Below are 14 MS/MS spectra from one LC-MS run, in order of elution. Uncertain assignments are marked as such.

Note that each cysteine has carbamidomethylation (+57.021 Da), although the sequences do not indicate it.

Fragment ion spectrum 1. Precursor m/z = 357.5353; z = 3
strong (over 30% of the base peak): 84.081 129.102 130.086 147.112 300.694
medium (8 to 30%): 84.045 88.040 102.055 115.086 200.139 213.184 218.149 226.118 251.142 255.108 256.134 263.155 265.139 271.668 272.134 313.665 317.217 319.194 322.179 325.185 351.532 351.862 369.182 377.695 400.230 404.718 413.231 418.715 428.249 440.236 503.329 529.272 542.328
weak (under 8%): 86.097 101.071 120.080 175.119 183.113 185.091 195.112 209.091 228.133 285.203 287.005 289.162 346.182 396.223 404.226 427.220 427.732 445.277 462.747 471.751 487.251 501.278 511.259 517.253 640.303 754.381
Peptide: DRKEPQVAK (0.99)
Mods: none; Share of listed intensity explained: 72%; Residues the ladder does not order: none
Ions assigned:
- 84.045: imm. E-H2O
- 84.081: imm. K-NH3
- 88.040: a1
- 101.071: imm. Q
- 102.055: imm. E
- 129.102: y1-H2O
- 130.086: y1-NH3
- 147.112: y1
- 200.139: y2-H2O
- 218.149: y2
- 226.118: internal PQ
- 228.133: internal QV
- 255.108: b2-NH3
- 256.134: b4-H2O++
- 263.155: y5-NH3++
- 265.139: b4++
- 271.668: y5++
- 272.134: b2
- 285.203: internal RK
- 313.665: b5++
- 317.217: y3
- 319.194: y8+++
- 325.185: internal PQV
- 351.532: parent-H2O+++
- 351.862: parent-NH3+++
- 369.182: b6-NH3++
- 377.695: b6++
- 396.223: internal PQVA
- 400.230: b3
- 418.715: b7-NH3++
- 428.249: y4-NH3
- 445.277: y4
- 462.747: b8++
- 501.278: a4
- 511.259: b4-H2O
- 529.272: b4
- 542.328: y5
- 754.381: b6

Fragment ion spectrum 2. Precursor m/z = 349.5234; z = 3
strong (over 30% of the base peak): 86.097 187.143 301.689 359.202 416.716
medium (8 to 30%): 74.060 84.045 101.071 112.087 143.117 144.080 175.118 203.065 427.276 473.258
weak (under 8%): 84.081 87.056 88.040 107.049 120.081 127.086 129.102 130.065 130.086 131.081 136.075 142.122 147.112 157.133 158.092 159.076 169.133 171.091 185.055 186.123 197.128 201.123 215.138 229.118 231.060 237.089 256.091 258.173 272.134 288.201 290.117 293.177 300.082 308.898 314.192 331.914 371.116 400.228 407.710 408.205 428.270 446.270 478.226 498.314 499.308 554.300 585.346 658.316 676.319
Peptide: TLDDSAIRR (0.99)
Mods: none; Share of listed intensity explained: 76%; Residues the ladder does not order: A6-R8
Ions assigned:
- 74.060: a1
- 86.097: imm. L/I
- 88.040: imm. D
- 112.087: imm. R-NH3
- 131.081: internal SA-CO
- 158.092: y1-NH3
- 159.076: internal SA
- 175.118: y1
- 185.055: internal DS-H2O
- 187.143: a2
- 197.128: b2-H2O
- 201.123: internal LD-CO
- 203.065: internal DS
- 215.138: b2
- 229.118: internal LD
- 231.060: internal DD
- 258.173: y4++
- 293.177: y5-NH3++
- 301.689: y5++
- 314.192: y2-NH3
- 359.202: y6++
- 407.710: y7-H2O++
- 408.205: y7-NH3++
- 416.716: y7++
- 427.276: y3-NH3
- 473.258: y8++
- 498.314: y4-NH3
- 585.346: y5-NH3

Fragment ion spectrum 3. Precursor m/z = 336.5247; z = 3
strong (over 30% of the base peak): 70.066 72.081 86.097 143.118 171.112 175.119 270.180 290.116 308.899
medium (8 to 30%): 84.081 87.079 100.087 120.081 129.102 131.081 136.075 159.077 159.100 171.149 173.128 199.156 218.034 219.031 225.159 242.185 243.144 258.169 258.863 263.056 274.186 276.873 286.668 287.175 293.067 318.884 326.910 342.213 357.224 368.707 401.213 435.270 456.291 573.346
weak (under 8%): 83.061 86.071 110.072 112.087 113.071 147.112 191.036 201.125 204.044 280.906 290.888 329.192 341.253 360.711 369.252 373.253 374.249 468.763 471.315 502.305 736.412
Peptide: KWQHRPR (0.30)
Ions assigned:
- 70.066: imm. P
- 84.081: imm. K-NH3
- 110.072: imm. H
- 112.087: imm. R-NH3
- 175.119: y1
- 368.707: b5++
- 736.412: b5

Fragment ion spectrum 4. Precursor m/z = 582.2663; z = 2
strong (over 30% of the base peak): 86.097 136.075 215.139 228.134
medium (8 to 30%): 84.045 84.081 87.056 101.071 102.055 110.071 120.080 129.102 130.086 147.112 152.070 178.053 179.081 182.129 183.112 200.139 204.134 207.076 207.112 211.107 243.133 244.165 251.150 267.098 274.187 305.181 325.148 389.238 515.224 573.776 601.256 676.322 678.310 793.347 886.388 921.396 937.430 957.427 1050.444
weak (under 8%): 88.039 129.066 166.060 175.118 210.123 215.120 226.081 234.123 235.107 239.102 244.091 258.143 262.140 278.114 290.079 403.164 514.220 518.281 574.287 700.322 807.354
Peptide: LENECELEK (0.99)
Mods: only the fixed ones; Share of listed intensity explained: 43%; Residues the ladder does not order: L7-E8
Ions assigned:
- 84.045: imm. E-H2O
- 84.081: imm. K-NH3
- 86.097: imm. L/I
- 87.056: imm. N
- 102.055: imm. E
- 129.102: y1-H2O
- 130.086: y1-NH3
- 147.112: y1
- 215.139: a2
- 243.133: b2
- 258.143: y2-H2O
- 389.238: y3
- 403.164: internal CEL
- 518.281: y4
- 678.310: y5
- 807.354: y6
- 921.396: y7
- 1050.444: y8

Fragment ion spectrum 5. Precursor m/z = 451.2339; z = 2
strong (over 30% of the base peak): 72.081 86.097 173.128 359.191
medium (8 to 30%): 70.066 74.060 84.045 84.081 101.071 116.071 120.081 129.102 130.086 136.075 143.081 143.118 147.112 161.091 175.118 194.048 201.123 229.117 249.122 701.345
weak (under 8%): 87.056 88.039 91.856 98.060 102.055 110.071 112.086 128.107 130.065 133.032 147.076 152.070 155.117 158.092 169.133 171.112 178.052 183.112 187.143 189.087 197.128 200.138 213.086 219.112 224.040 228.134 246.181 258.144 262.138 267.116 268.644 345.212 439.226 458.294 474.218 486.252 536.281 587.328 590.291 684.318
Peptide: TVNLDPDK (0.99)
Mods: none; Share of listed intensity explained: 62%; Residues the ladder does not order: T1-V2, N3-L4
Ions assigned:
- 70.066: imm. P
- 72.081: imm. V
- 74.060: a1
- 84.081: imm. K-NH3
- 86.097: imm. L/I
- 87.056: imm. N
- 88.039: imm. D
- 129.102: y1-H2O
- 130.086: y1-NH3
- 147.112: y1
- 173.128: a2
- 183.112: b2-H2O
- 200.138: internal NL-CO
- 201.123: b2
- 213.086: internal DP
- 228.134: internal NL
- 229.117: internal LD
- 262.138: y2
- 359.191: y3
- 474.218: y4
- 684.318: y6-NH3
- 701.345: y6

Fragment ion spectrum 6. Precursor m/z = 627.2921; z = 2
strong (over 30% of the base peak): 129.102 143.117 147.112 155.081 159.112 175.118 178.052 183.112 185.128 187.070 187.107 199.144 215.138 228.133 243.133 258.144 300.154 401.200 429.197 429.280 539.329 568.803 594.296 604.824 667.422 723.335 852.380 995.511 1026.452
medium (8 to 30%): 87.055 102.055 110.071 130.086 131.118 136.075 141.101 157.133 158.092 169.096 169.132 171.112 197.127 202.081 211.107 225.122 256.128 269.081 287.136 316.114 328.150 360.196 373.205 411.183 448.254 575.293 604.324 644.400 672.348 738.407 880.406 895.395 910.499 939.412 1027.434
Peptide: LNSSEESFNAR (0.99)
Mods: none; Share of listed intensity explained: 19%; Residues the ladder does not order: L1-N2, S7-F8, N9-A10
Ions assigned:
- 87.055: imm. N
- 102.055: imm. E
- 158.092: y1-NH3
- 175.118: y1
- 211.107: b2-NH3
- 228.133: b2
- 360.196: y3
- 594.296: y5
- 723.335: y6
- 852.380: y7
- 939.412: y8
- 1026.452: y9

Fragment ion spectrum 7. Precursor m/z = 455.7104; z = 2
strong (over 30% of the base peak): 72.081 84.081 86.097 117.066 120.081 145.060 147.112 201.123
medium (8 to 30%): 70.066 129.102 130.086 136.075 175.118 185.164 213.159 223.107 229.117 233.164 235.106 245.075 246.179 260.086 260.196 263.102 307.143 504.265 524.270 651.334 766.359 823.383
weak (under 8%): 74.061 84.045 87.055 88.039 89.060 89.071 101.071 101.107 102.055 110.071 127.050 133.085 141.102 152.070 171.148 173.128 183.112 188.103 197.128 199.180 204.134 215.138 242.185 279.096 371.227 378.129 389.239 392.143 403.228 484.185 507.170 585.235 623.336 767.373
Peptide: SGDFDEIK (0.99)
Mods: none; Share of listed intensity explained: 59%; Residues the ladder does not order: none
Ions assigned:
- 84.045: imm. E-H2O
- 84.081: imm. K-NH3
- 86.097: imm. L/I
- 88.039: imm. D
- 101.107: imm. K
- 102.055: imm. E
- 117.066: a2
- 120.081: imm. F
- 127.050: b2-H2O
- 129.102: y1-H2O
- 130.086: y1-NH3
- 145.060: b2
- 147.112: y1
- 235.106: internal DF-CO
- 242.185: y2-H2O
- 245.075: internal DE
- 260.086: b3
- 260.196: y2
- 263.102: internal DF
- 371.227: y3-H2O
- 378.129: internal DFD
- 389.239: y3
- 392.143: internal FDE
- 504.265: y4
- 507.170: internal DFDE
- 651.334: y5
- 766.359: y6
- 823.383: y7

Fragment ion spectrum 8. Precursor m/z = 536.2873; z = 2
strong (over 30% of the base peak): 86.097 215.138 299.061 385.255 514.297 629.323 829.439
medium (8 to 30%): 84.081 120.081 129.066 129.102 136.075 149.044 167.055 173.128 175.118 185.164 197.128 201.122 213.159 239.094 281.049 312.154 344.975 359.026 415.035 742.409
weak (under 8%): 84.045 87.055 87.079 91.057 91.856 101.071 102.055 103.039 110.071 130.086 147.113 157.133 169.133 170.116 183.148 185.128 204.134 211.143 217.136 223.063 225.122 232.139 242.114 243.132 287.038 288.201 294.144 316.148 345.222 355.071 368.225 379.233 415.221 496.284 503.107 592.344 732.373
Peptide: EISLDEPIR (0.99)
Mods: none; Share of listed intensity explained: 52%; Residues the ladder does not order: E1-I2
Ions assigned:
- 84.045: imm. E-H2O
- 86.097: imm. L/I
- 102.055: a1
- 173.128: internal IS-CO
- 175.118: y1
- 183.148: internal PI-CO
- 201.122: internal IS
- 211.143: internal PI
- 215.138: a2
- 225.122: b2-H2O
- 243.132: b2
- 288.201: y2
- 312.154: b3-H2O
- 316.148: internal SLD
- 368.225: y3-NH3
- 385.255: y3
- 415.221: y7++
- 496.284: y4-H2O
- 514.297: y4
- 629.323: y5
- 742.409: y6
- 829.439: y7

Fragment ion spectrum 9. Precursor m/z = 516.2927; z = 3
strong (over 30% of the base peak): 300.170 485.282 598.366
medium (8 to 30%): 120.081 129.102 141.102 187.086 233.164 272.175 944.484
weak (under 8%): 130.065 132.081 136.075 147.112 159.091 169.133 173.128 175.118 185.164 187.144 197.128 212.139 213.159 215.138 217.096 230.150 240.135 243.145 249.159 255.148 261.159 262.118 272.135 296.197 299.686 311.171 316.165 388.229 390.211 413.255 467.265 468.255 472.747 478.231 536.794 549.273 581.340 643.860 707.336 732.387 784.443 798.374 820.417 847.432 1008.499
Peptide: FILTKPGLQAMAEK (0.99)
Mods: none; Share of listed intensity explained: 18%; Residues the ladder does not order: F1-I2, L3-T4, G7-Q9, M11-E13
Ions assigned:
- 120.081: imm. F
- 129.102: y1-H2O
- 147.112: y1
- 233.164: a2
- 261.159: b2
- 472.747: y9++
- 478.231: y4
- 536.794: y10++
- 549.273: y5
- 643.860: y12++
- 847.432: y8
- 944.484: y9

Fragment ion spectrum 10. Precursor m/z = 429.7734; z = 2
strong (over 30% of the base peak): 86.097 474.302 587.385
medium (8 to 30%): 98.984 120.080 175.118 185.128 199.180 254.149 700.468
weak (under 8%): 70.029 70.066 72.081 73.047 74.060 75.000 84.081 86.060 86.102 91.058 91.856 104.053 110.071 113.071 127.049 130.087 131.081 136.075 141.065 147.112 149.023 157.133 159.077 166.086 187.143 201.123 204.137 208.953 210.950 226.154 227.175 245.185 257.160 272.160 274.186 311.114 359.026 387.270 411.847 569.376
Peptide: GTILSLVR (0.99)
Mods: none; Share of listed intensity explained: 71%; Residues the ladder does not order: G1-T2
Ions assigned:
- 72.081: imm. V
- 74.060: imm. T
- 86.097: imm. L/I
- 131.081: a2
- 141.065: b2-H2O
- 159.077: b2
- 175.118: y1
- 199.180: internal IL-CO
- 201.123: internal LS
- 227.175: internal IL
- 254.149: b3-H2O
- 257.160: y2-NH3
- 272.160: b3
- 274.186: y2
- 387.270: y3
- 474.302: y4
- 569.376: y5-H2O
- 587.385: y5
- 700.468: y6

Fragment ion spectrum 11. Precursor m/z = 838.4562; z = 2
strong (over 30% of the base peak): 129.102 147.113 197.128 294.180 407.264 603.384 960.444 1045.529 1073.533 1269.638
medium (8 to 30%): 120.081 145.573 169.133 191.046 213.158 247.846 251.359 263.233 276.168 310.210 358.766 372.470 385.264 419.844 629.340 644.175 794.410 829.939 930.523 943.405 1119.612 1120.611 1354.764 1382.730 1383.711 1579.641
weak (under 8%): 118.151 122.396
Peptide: RLPFDDESIPVLFK (0.90)
Mods: none; Share of listed intensity explained: 72%; Residues the ladder does not order: R1-D5, D6-S8, P10-V11
Ions assigned:
- 120.081: imm. F
- 129.102: y1-H2O
- 147.113: y1
- 169.133: internal PV-CO
- 197.128: internal PV
- 213.158: internal VL
- 276.168: y2-H2O
- 294.180: y2
- 310.210: internal IPV
- 407.264: y3
- 603.384: y5
- 629.340: b5
- 829.939: parent-NH3++
- 943.405: b8-NH3
- 960.444: b8
- 1045.529: a9
- 1073.533: b9
- 1269.638: b11
- 1382.730: b12

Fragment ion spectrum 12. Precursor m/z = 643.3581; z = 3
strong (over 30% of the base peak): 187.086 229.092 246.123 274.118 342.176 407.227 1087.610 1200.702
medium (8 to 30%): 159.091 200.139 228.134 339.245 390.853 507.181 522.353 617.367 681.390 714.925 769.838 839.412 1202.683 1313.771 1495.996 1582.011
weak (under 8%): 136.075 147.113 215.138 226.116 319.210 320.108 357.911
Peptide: SWLNNIIDLNKPIPYK (0.90)
Mods: none; Share of listed intensity explained: 73%; Residues the ladder does not order: S1-W2, L3-N5, D8-K11, P12-I13, P14-Y15
Ions assigned:
- 136.075: imm. Y
- 147.113: y1
- 159.091: imm. W
- 200.139: internal LN-CO
- 228.134: internal LN
- 229.092: internal NN
- 246.123: a2
- 274.118: b2
- 342.176: internal LNN
- 407.227: y3
- 617.367: y5
- 1087.610: y9
- 1200.702: y10
- 1313.771: y11

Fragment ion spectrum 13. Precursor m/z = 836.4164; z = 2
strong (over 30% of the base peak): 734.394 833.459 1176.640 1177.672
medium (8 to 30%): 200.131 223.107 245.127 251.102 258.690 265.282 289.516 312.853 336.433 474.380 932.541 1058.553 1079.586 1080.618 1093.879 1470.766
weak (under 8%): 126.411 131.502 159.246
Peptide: SYMNPFVVFINQGR (0.90)
Mods: none; Share of listed intensity explained: 61%; Residues the ladder does not order: S1-Y2, M3-N4, F9-R14
Ions assigned:
- 223.107: a2
- 245.127: internal PF
- 251.102: b2
- 734.394: y6
- 833.459: y7
- 932.541: y8
- 1079.586: y9
- 1176.640: y10

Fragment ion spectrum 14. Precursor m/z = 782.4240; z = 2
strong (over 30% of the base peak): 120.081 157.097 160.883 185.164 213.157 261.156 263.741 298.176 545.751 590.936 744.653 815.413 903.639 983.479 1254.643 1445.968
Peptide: LVPSLADMISYINK (0.90)
Mods: none; Share of listed intensity explained: 43%; Residues the ladder does not order: L1-V2, S4-A6, D7-I12, N13-K14
Ions assigned:
- 185.164: a2
- 213.157: b2
- 261.156: y2
- 298.176: internal PSL
- 983.479: y8
- 1254.643: y11

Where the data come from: Origin (species): Saccharomyces cerevisiae. Conditions of this sample: strain: S288c (ATCC 204508); material: tryptic digest of whole cells with spiked-in protein digests; spike-in mixture: sample 1. Proteins were subjected to digestion with trypsin. Measured on Q Exactive (HCD).